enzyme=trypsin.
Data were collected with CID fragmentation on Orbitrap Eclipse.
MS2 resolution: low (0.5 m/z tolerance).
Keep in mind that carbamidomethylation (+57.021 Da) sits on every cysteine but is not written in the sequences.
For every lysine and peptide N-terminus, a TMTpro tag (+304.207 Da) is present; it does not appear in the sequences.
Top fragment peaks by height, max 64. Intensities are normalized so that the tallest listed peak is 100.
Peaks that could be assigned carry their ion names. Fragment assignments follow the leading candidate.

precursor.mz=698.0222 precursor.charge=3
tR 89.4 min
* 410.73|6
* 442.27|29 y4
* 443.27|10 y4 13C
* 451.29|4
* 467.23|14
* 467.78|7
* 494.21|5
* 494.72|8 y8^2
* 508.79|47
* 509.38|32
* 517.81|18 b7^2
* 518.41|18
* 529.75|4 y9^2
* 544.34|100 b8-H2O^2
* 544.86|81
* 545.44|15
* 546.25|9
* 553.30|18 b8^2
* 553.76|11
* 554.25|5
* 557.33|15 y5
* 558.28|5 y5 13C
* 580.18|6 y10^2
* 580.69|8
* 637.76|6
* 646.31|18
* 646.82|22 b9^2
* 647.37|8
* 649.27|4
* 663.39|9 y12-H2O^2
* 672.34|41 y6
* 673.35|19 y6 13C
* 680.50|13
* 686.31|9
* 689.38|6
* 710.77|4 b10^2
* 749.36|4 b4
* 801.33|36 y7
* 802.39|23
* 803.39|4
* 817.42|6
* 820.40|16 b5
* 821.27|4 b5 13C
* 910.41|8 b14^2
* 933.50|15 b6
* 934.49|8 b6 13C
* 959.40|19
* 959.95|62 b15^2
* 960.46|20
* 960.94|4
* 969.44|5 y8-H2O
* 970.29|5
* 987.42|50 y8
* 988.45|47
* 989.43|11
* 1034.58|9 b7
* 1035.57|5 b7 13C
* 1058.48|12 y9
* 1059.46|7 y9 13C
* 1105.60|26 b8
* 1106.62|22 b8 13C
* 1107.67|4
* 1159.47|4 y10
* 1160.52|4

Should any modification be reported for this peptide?
No modifications to list.

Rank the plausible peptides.
SIDEALTAWEDDPAVR
Reliability: firm, 99%